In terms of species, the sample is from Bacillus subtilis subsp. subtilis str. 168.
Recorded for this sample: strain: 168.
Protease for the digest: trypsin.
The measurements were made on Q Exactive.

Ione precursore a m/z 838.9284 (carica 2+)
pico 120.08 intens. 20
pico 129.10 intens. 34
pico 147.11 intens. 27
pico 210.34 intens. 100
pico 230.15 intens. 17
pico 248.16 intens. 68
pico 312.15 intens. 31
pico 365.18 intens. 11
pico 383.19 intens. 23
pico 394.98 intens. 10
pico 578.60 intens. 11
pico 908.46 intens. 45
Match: (-17.03)-QVTASGNKPDTSFITK
Est. probability: 45%
Could also be: (-17.03)-QVTASGNKPDTSFLTK, 45%
Mass alone cannot separate the I and L versions.
Peak annotations for the leading candidate:
immonium F 120.08
y1-H2O 129.10
y1 147.11
y2-H2O 230.15
y2 248.16
b3 312.15
b4-H2O 365.18
b4 383.19
y8 908.46